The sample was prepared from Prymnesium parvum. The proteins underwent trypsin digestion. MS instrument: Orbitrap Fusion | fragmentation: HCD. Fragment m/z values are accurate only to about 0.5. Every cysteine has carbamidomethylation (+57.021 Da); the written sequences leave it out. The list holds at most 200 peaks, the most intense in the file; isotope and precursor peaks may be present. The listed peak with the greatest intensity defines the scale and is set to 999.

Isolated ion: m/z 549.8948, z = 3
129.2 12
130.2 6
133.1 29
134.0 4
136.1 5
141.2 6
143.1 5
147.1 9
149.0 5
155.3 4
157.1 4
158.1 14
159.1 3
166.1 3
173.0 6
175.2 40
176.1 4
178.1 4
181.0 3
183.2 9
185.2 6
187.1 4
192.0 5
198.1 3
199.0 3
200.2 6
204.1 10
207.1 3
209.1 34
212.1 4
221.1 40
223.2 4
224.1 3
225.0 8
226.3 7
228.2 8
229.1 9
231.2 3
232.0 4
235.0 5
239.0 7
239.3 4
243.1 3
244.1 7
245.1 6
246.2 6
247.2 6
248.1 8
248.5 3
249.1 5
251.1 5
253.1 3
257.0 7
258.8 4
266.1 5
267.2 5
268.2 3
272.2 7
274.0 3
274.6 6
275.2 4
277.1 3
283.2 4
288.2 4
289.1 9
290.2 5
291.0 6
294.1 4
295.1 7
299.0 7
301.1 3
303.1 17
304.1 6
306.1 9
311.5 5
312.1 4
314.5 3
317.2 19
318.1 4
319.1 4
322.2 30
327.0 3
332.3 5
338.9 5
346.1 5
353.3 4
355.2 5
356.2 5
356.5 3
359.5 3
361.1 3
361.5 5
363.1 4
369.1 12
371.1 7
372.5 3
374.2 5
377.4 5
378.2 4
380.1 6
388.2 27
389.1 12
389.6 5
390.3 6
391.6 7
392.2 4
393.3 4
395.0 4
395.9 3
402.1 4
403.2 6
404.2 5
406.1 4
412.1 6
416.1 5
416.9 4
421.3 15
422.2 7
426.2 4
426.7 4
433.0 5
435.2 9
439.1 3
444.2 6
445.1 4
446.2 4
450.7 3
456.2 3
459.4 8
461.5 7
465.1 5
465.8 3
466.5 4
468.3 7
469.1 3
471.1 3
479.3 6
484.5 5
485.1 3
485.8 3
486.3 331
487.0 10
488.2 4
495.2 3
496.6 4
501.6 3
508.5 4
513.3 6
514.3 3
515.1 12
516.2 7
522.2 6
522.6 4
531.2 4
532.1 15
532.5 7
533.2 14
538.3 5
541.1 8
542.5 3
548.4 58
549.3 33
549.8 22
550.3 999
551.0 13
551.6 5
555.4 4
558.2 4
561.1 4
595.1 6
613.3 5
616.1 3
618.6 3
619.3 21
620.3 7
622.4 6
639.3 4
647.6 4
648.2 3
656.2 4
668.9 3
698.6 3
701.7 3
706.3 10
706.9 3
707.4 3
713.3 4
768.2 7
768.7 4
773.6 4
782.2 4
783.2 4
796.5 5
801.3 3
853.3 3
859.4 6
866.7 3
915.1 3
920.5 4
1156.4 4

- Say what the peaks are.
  {"158.1": "y1-NH3+", "175.2": "y1+", "229.1": "y2-NH3+", "317.2": "y3+", "388.2": "y4+", "619.3": "y6+", "620.3": "y6+ isotope", "706.3": "y7+"}

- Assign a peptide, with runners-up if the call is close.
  {"LNQHECCSACAAAR": "secure"}

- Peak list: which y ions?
  y1, y3, y4, y6 and y7.

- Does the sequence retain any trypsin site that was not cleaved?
  There are none.